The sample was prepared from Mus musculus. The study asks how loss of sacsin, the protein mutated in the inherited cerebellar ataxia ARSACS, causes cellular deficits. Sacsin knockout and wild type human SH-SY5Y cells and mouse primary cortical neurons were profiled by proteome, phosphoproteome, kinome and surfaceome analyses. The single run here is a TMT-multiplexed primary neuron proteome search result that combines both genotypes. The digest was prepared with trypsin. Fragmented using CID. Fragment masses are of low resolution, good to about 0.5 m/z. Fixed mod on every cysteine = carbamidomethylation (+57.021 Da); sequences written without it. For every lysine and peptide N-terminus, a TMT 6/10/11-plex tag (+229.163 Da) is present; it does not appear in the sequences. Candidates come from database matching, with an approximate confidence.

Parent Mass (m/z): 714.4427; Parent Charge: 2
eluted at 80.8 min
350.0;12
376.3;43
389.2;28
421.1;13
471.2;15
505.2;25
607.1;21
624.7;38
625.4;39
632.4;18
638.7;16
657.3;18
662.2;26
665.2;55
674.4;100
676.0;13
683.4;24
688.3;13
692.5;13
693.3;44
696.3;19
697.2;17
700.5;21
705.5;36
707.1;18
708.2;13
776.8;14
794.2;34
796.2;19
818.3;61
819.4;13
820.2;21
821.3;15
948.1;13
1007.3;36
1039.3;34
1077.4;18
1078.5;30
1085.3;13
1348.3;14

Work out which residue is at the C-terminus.
Arginine, i.e. R.

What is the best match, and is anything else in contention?
IQLVIQDTLR 0.95

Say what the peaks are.
ion	m/z
b4-H2O	665.2
precursor-H2O^2+	705.5
b7	1039.3
y3	389.2
b4	683.4
y5	632.4
b2	471.2

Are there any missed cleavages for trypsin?
Zero missed sites.

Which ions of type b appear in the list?
b2, b4 and b7.

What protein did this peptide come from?
Cytochrome P450 26B1 (Cyp26b1, Q811W2), residues 161 to 170.

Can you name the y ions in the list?
y3 and y5.